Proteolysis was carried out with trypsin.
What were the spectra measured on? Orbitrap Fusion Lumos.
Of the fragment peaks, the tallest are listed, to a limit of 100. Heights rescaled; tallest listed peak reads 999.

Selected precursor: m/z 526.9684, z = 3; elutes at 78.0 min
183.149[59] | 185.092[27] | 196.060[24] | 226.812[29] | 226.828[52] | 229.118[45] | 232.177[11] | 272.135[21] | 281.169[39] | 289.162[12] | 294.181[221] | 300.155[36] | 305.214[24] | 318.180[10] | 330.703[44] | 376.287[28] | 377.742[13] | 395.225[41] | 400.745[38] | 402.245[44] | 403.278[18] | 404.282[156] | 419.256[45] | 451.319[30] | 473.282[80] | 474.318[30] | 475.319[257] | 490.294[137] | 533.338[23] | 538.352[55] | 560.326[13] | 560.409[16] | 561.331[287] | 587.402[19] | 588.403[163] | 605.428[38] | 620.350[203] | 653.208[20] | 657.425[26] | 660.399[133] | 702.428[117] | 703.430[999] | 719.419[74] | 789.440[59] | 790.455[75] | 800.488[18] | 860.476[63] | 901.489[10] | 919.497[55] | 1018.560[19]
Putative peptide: (+304.21)-NAAVEAVFALNR
How sure: firm
Error: -1.0 ppm
Share of listed intensity explained: 35%
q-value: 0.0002
Measured neutral mass: 1577.883 Da
Ion assignments: 272.135: y2-NH3, 289.162: y2, 300.155: internal AVE, 305.214: whole tag, 318.180: internal AVF, 402.245: y3, 419.256: b1, 473.282: y4, 490.294: b2, 533.338: a3, 561.331: b3, 620.350: y5, 660.399: b4, 719.419: y6, 789.440: b5, 790.455: y7, 860.476: b6, 901.489: y8-H2O, 919.497: y8, 1018.560: y9